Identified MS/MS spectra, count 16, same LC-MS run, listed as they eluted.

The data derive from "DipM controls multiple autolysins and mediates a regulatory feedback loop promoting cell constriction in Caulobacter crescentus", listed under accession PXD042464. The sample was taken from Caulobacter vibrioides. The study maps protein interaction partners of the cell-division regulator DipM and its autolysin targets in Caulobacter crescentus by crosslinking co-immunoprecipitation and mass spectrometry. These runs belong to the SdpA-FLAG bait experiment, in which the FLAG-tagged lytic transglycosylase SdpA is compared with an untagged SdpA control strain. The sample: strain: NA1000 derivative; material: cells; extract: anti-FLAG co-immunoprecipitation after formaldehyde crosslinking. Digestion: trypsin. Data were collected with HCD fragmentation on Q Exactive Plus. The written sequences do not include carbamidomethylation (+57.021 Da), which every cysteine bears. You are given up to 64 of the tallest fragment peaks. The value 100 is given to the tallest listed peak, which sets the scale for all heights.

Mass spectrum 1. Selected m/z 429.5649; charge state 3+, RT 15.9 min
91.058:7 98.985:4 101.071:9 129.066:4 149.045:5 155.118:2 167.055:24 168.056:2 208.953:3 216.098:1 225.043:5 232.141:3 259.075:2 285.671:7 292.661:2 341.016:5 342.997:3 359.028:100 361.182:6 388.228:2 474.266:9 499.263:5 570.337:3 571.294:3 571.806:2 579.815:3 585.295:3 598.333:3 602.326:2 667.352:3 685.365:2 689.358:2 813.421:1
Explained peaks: 101.07 is a2+, 129.07 is b2+, 232.14 is y2+, 292.66 is y5-H2O++, 361.18 is y3+, 474.27 is y4+, 499.26 is b5+, 570.34 is a6+, 579.82 is y10++, 585.30 is y5-NH3+, 598.33 is b6+, 602.33 is y5+, 667.35 is b7-H2O+, 685.37 is b7+, 689.36 is y6+, 813.42 is b8+
Potential peptides: {"GAVRDVSQIERG": "very strong, 99%"}
Mods: none
Share of listed intensity explained: 26%
Taxon: Caulobacter vibrioides
Order not fixed by the main ion series: G1-A2, V3-D5, R11-G12

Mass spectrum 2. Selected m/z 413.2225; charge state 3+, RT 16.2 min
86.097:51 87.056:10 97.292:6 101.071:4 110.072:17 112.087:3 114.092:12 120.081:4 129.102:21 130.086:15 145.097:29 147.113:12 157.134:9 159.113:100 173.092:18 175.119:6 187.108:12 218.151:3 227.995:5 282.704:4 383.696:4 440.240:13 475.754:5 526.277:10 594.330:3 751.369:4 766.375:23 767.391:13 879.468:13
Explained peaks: 86.10 is imm. L/I, 112.09 is imm. R-NH3, 129.10 is y1-H2O+, 130.09 is y1-NH3+, 145.10 is int. TA-CO, 147.11 is y1+, 159.11 is a2+, 173.09 is int. TA, 187.11 is b2+, 218.15 is y2+, 383.70 is y7++, 440.24 is y8++, 475.75 is y9++, 526.28 is y10++, 594.33 is y5+, 766.38 is y7+, 879.47 is y8+
Potential peptides: {"SVTAIGDRYGAK": "very strong, 99%"}
Mods: none
Share of listed intensity explained: 78%
Taxon: Caulobacter vibrioides
Order not fixed by the main ion series: S1-V2, G6-D7, R8-G10

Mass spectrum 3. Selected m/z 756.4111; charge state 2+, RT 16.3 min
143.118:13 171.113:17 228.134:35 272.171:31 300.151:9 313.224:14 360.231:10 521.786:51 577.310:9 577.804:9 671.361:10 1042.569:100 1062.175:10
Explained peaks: 143.12 is a2+, 171.11 is b2+, 228.13 is b3+, 521.79 is y10++, 671.36 is y13++, 1042.57 is y10+
Potential peptides: {"AVGLEPGGDLKDGKR": "strong, 90%"}
Mods: none
Share of listed intensity explained: 71%
Taxon: Caulobacter vibrioides
Order not fixed by the main ion series: A1-V2, L4-E5, P6-R15

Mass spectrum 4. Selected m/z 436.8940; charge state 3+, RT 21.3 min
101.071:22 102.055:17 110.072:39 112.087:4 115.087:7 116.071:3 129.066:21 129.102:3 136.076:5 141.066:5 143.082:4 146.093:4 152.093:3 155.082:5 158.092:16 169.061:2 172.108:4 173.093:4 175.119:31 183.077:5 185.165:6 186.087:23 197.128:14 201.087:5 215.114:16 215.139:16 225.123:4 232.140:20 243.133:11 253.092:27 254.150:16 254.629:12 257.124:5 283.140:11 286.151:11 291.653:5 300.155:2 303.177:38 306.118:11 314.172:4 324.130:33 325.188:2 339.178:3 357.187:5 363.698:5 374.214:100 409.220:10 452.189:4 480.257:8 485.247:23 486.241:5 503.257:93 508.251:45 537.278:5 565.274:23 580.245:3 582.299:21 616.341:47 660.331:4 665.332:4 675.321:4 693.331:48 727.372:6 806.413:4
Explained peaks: 101.07 is imm. Q, 102.06 is imm. E, 110.07 is imm. H, 112.09 is imm. R-NH3, 115.09 is int. AA-CO, 129.07 is int. AG, 143.08 is int. AA, 152.09 is y3++, 158.09 is y1-NH3+, 173.09 is int. EA-CO, 175.12 is y1+, 183.08 is int. EA-H2O, 186.09 is int. GQ, 201.09 is int. EA, 215.11 is y2-NH3+, 215.14 is int. LE-CO, 225.12 is int. LE-H2O, 232.14 is y2+, 243.13 is int. LE, 253.09 is b2+, 254.63 is b5++, 257.12 is int. AGQ, 283.14 is b6++, 286.15 is y3-NH3+, 300.16 is int. DAL, 303.18 is y3+, 306.12 is b3-H2O+, 314.17 is int. LEA, 324.13 is b3+, 357.19 is y4-NH3+, 363.70 is y7-H2O++, 374.21 is y4+, 480.26 is a5+, 485.25 is y5-H2O+, 503.26 is y5+, 508.25 is b5+, 537.28 is a6+, 565.27 is b6+, 616.34 is y6+, 665.33 is a7+, 675.32 is b7-H2O+, 693.33 is b7+, 727.37 is y7-NH3+, 806.41 is b8+
Potential peptides: {"HDALAGQLEAAGR": "very strong, 99%"}
Mods: none
Share of listed intensity explained: 87%
Taxon: Caulobacter vibrioides
Order not fixed by the main ion series: H1-D2, L4-A5

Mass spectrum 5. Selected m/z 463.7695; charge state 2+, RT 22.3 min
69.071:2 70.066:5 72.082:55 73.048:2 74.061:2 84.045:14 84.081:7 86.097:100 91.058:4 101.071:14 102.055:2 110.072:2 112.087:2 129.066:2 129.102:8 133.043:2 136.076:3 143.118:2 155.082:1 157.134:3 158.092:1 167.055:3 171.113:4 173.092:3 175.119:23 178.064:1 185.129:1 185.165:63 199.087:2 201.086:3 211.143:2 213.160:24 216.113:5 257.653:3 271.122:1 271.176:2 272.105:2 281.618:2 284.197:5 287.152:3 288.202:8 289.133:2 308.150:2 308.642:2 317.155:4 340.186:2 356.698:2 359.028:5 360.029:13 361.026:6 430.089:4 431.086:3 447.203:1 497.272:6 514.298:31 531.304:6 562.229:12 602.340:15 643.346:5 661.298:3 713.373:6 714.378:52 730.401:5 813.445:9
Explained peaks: 70.07 is imm. P, 72.08 is imm. V, 84.05 is imm. E-H2O, 86.10 is imm. L/I, 102.06 is imm. E, 112.09 is imm. R-NH3, 143.12 is int. VA-CO, 158.09 is y1-NH3+, 171.11 is int. VA, 173.09 is int. AE-CO, 175.12 is y1+, 185.17 is a2+, 201.09 is int. AE, 211.14 is int. PL, 213.16 is b2+, 257.65 is y4++, 284.20 is b3+, 340.19 is int. EPL, 497.27 is y4-NH3+, 514.30 is y4+, 643.35 is y5+, 714.38 is y6+, 813.45 is y7+
Potential peptides: {"IVAEPLER": "strong, 95%"}
Mods: none
Share of listed intensity explained: 70%
Taxon: Caulobacter vibrioides
Order not fixed by the main ion series: P5-E7

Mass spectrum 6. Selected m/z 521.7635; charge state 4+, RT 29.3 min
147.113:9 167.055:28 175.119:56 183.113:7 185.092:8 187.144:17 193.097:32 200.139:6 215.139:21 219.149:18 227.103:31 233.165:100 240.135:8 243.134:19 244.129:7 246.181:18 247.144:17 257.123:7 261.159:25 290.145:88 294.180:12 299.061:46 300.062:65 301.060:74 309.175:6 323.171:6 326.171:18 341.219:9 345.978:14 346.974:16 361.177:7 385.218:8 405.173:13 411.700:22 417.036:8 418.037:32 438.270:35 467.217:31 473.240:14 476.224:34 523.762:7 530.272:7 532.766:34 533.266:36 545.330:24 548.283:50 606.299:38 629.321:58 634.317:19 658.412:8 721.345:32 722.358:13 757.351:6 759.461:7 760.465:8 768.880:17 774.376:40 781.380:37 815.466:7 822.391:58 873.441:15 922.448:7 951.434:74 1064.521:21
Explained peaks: 175.12 is y1+, 215.14 is int. IE-CO, 219.15 is int. VF-CO, 227.10 is int. PE, 233.17 is int. FI-CO, 243.13 is int. IE, 244.13 is int. KD, 247.14 is int. VF, 257.12 is b3+, 261.16 is int. FI, 290.15 is y2+, 323.17 is b6++, 326.17 is int. PEV, 361.18 is y6++, 385.22 is b4+, 405.17 is y3+, 411.70 is y7++, 467.22 is y8-H2O++, 473.24 is int. PEVF, 476.22 is y8++, 523.76 is y9-H2O++, 530.27 is b5-H2O+, 532.77 is y9++, 533.27 is y4+, 548.28 is b5+, 606.30 is y10++, 634.32 is y5+, 721.35 is y6+, 757.35 is b7-NH3+, 768.88 is y13++, 774.38 is b7+, 822.39 is y7+, 873.44 is b8+, 951.43 is y8+, 1064.52 is y9+
Potential peptides: {"AGQKYPEVFIETSTKDDR": "very strong, 99%"}
Mods: none
Share of listed intensity explained: 62%
Taxon: Caulobacter vibrioides
Order not fixed by the main ion series: A1-Q3

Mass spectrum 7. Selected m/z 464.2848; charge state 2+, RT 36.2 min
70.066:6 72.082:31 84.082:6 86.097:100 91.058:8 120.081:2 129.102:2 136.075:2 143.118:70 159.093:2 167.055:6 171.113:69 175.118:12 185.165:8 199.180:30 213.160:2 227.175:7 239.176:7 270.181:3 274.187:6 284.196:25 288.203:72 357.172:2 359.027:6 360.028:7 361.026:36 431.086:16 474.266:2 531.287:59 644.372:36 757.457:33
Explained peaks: 72.08 is imm. V, 86.10 is imm. L/I, 143.12 is a2+, 171.11 is b2+, 175.12 is y1+, 185.17 is int. VL-CO, 199.18 is int. LI-CO, 213.16 is int. VL, 227.18 is int. LI, 284.20 is b3+, 288.20 is y2+, 474.27 is y4+, 531.29 is y5+, 644.37 is y6+, 757.46 is y7+
Potential peptides: {"AVLIGADLR": "very strong, 99%"}
Mods: none
Share of listed intensity explained: 83%
Taxon: Caulobacter vibrioides
Order not fixed by the main ion series: A1-V2, A6-D7

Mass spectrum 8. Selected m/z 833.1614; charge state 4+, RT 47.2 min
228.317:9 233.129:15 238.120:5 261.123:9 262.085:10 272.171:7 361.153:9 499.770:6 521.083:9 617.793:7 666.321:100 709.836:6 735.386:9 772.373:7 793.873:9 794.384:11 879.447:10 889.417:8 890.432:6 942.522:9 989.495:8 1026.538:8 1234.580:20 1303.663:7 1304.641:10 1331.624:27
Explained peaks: 233.13 is a2+, 261.12 is b2+, 272.17 is y2+, 617.79 is y11++, 666.32 is y12++, 709.84 is y13++, 735.39 is y6+, 772.37 is b14++, 793.87 is y15++, 879.45 is y8+, 1026.54 is b9+, 1234.58 is y11+, 1331.62 is y12+
Potential peptides: {"YPPGRLDQVLSEGMLSPASPPEEGSPQTHPR": "strong, 90%"}
Mods: none
Share of listed intensity explained: 69%
Taxon: Caulobacter vibrioides
Order not fixed by the main ion series: Y1-P2, P3-V9, L10-M14, L15-S16, P17-A18, P21-E23, G24-S25, P26-H29, P30-R31

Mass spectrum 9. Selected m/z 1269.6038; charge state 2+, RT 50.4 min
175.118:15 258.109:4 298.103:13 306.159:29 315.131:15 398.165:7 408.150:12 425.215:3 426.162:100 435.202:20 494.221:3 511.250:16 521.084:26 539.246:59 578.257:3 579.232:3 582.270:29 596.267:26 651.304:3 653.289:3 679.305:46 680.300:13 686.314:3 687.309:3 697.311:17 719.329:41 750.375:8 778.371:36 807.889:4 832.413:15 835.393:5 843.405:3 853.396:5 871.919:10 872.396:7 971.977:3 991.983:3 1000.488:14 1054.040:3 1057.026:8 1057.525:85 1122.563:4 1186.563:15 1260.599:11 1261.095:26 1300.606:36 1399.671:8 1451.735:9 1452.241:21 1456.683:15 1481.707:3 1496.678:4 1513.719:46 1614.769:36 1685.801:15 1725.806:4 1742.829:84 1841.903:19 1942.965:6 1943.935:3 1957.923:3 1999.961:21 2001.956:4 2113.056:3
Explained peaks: 175.12 is y1+, 258.11 is int. EQ, 298.10 is b3+, 306.16 is y2+, 315.13 is int. GEQ, 398.17 is a4+, 408.15 is b4-H2O+, 426.16 is b4+, 435.20 is y3+, 511.25 is a5+, 539.25 is b5+, 578.26 is b6-H2O+, 582.27 is y4+, 596.27 is b6+, 679.31 is b7-H2O+, 697.31 is b7+, 719.33 is y5+, 778.37 is b8-H2O+, 807.89 is y14++, 832.41 is y6+, 835.39 is b9-H2O+, 843.41 is y15++, 853.40 is b9+, 871.92 is y16++, 971.98 is y18++, 991.98 is y19-NH3++, 1000.49 is y19++, 1057.03 is y20++, 1057.53 is y8+, 1186.56 is y9+, 1260.60 is precursor-H2O++, 1261.10 is precursor-NH3++, 1300.61 is y10+, 1399.67 is y11+, 1456.68 is y12+, 1496.68 is y13-NH3+, 1513.72 is y13+, 1614.77 is y14+, 1685.80 is y15+, 1725.81 is y16-NH3+, 1742.83 is y16+, 1841.90 is y17+, 1942.97 is y18+, 1999.96 is y19+, 2113.06 is y20+
Potential peptides: {"[Gln->pyro-Glu]-QGEQLGTVGATGGVNEPQLHFEMR": "very strong, 99%"}
Mods: cyclisation to pyroglutamate on the N-terminus
Share of listed intensity explained: 89%
Taxon: Caulobacter vibrioides
Order not fixed by the main ion series: Q1-E3, P17-Q18

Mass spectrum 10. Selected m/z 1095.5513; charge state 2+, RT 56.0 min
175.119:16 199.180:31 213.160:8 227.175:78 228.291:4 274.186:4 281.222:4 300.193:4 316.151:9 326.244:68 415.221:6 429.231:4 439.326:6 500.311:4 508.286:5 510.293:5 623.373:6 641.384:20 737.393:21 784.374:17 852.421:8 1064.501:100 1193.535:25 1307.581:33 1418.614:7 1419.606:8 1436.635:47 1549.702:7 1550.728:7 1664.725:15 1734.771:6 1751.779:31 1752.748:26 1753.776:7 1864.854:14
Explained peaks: 175.12 is y1+, 199.18 is a2+, 213.16 is int. IV, 227.18 is b2+, 274.19 is y2+, 300.19 is int. VLS, 316.15 is int. LSD, 326.24 is b3+, 415.22 is int. VLSD, 429.23 is int. LSDI, 439.33 is b4+, 508.29 is y4+, 623.37 is b6-H2O+, 641.38 is b6+, 737.39 is y6+, 852.42 is y7+, 1064.50 is y9+, 1193.54 is y10+, 1307.58 is y11+, 1418.61 is y12-H2O+, 1419.61 is y12-NH3+, 1436.64 is y12+, 1549.70 is y13+, 1664.73 is y14+, 1751.78 is y15+, 1864.85 is y16+
Potential peptides: {"LIVLSDIENEPDDTQSFVR": "very strong, 99%"}
Mods: none
Share of listed intensity explained: 88%
Taxon: Caulobacter vibrioides
Order not fixed by the main ion series: P11-D12, T14-Q15, S16-F17

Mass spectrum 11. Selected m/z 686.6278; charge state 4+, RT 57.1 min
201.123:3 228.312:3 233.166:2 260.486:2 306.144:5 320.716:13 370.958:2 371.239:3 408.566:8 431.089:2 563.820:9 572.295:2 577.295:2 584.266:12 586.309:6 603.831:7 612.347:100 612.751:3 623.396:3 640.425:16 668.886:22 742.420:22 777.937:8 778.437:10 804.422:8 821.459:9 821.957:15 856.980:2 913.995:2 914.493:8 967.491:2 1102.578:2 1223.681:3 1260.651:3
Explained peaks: 201.12 is int. TV, 306.14 is int. GFT, 320.72 is y5++, 371.24 is y3+, 408.57 is y11+++, 563.82 is y10++, 584.27 is int. PGSQVD, 586.31 is b13-H2O++, 603.83 is y11-NH3++, 612.35 is y11++, 623.40 is y5-NH3+, 640.43 is y5+, 668.89 is y12++, 742.42 is y13++, 777.94 is y14++, 778.44 is y14++ iso1, 804.42 is b8+, 821.46 is y15++, 821.96 is y15++ iso1, 856.98 is y16++, 914.00 is y18++, 1102.58 is b12+, 1223.68 is y11+, 1260.65 is b14+
Potential peptides: {"VKGGFTVDLGGASAFLPGSQVDIRPVR": "strong, 90%"}
Mods: none
Share of listed intensity explained: 91%
Taxon: Caulobacter vibrioides
Order not fixed by the main ion series: V1-D8, G18-D22, I23-R24, P25-R27

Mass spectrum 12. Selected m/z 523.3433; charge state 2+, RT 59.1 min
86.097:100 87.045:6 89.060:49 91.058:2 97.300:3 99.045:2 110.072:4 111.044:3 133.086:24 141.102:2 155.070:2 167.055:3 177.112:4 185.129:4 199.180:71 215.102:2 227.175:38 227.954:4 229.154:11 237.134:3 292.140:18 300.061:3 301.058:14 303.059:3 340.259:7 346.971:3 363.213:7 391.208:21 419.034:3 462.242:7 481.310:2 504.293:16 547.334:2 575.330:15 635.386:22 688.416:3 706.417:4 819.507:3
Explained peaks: 86.10 is imm. L/I, 185.13 is int. LA, 199.18 is a2+, 227.18 is b2+, 340.26 is b3+, 635.39 is y5+, 706.42 is y6+, 819.51 is y7+
Potential peptides: {"ILLAYLALR": "strong, 90%"}
Mods: none
Share of listed intensity explained: 51%
Taxon: Caulobacter vibrioides
Order not fixed by the main ion series: Y5-R9

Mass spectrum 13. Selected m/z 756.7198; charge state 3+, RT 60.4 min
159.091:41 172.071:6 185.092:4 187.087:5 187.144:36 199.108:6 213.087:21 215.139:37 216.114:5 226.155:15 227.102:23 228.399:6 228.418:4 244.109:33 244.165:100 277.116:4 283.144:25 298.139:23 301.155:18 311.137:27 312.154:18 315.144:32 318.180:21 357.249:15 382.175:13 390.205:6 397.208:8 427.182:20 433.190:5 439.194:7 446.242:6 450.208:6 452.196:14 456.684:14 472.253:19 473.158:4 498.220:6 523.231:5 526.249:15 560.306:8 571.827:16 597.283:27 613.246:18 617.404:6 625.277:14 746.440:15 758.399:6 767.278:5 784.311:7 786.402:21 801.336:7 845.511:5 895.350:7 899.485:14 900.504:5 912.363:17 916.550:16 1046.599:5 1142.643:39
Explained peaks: 187.14 is a2+, 215.14 is b2+, 226.16 is y2-H2O+, 244.17 is y2+, 298.14 is int. PEA, 312.15 is int. PDV, 357.25 is y3+, 390.21 is int. EFL, 397.21 is int. PEAV, 427.18 is int. PDVD, 498.22 is int. PDVDA, 526.25 is int. PEAVE, 571.83 is y10++, 613.25 is int. PDVDAD, 617.40 is y5+, 746.44 is y6+, 845.51 is y7+, 916.55 is y8+, 1142.64 is y10+
Potential peptides: {"ITPDVDADGNQPEAVEFLIPK": "strong, 90%"}
Mods: none
Share of listed intensity explained: 44%
Taxon: Caulobacter vibrioides
Order not fixed by the main ion series: I1-T2, P3-Q11, P12-E13, F17-L18, P20-K21

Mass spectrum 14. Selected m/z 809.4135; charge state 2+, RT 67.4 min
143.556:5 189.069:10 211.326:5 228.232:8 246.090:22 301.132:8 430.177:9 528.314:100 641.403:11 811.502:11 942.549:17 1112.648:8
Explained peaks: 189.07 is b2+, 246.09 is b3+, 528.31 is y5+, 641.40 is y6+, 811.50 is y8+, 942.55 is y9+, 1112.65 is y11+
Potential peptides: {"MGGMEGIMGLLPGVQK": "strong, 90%"}
Mods: none
Share of listed intensity explained: 83%
Taxon: Caulobacter vibrioides
Order not fixed by the main ion series: M1-G2, M4-E5, G6-I7, G9-L10, P12-K16

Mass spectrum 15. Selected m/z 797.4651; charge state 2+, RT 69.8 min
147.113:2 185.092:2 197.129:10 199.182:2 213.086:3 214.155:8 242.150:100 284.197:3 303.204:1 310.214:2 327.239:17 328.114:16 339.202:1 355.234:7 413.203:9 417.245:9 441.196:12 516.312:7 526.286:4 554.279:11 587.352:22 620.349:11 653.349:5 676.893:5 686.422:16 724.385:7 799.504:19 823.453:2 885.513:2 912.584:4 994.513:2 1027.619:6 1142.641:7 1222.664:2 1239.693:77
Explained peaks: 147.11 is y1+, 185.09 is int. PD-CO, 213.09 is int. PD, 214.16 is a3+, 242.15 is b3+, 284.20 is int. GLL, 303.20 is y3+, 327.24 is a4+, 328.11 is int. PDD, 355.23 is b4+, 417.25 is y4+, 441.20 is int. LPDD, 516.31 is y5+, 554.28 is int. PDDIL, 587.35 is y6+, 620.35 is y12++, 653.35 is int. PDDILV, 676.89 is y13++, 686.42 is y7+, 799.50 is y8+, 912.58 is y9+, 1027.62 is y10+, 1142.64 is y11+, 1222.66 is y12-NH3+, 1239.69 is y12+
Potential peptides: {"AGLLPDDILVAVNGVK": "very strong, 99%"}
Mods: none
Share of listed intensity explained: 90%
Taxon: Caulobacter vibrioides
Order not fixed by the main ion series: A1-L3, G14-V15

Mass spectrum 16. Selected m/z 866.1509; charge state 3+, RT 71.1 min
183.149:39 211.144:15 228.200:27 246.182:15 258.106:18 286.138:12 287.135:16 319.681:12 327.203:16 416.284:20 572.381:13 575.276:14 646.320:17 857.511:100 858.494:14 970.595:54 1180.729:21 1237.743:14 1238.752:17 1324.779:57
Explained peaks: 183.15 is int. PI-CO, 211.14 is int. PI, 246.18 is y2+, 258.11 is int. ADA, 286.14 is b3+, 287.14 is int. QTG, 327.20 is int. GVAV, 416.28 is y4+, 572.38 is y6+, 575.28 is b6+, 646.32 is b7+, 857.51 is y9+, 970.60 is y10+, 1180.73 is y12+, 1237.74 is y13+, 1238.75 is y13+ iso1, 1324.78 is y14+
Potential peptides: {"VADAAFALQTGQVSGPIIGDLGVAVVK": "strong, 90%"}
Mods: none
Share of listed intensity explained: 90%
Taxon: Caulobacter vibrioides
Order not fixed by the main ion series: V1-D3, A4-F6, L8-V13, P16-I17, G19-L21, G22-V23, A24-V25, V26-K27